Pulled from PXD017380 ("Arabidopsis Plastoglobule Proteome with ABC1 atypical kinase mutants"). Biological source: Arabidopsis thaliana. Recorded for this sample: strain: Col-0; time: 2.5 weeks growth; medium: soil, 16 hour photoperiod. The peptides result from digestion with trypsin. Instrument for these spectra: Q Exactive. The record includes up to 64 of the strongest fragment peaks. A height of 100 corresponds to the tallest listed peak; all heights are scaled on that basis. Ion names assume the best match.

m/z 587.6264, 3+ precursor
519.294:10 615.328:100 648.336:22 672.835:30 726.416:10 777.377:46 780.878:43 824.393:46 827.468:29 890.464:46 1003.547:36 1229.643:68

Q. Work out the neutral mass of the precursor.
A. The m/z less the proton mass (1.00728), all multiplied by 3, is 1759.857 Da.

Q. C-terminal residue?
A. K (lysine).

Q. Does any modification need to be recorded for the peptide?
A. None to report.

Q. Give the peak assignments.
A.
519.29 → y4
615.33 → y10^2
648.34 → y5
672.84 → y11^2
777.38 → y6
780.88 → y13^2
824.39 → y14^2
890.46 → y7
1003.55 → y8
1229.64 → y10

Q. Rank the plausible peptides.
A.
#1 LSSEDPELLEEERSK [very high]

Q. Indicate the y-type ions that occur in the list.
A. y4, y5, y6, y7, y8, y10, y11, y13 and y14.

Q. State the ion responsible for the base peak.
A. m/z 615.328 corresponds to y10^2, i.e. the last 10 residues (PELLEEERSK), charge 2+.

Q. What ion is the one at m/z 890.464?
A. Assignment for m/z 890.464: y7, i.e. the last 7 residues (LEEERSK), charge 1+.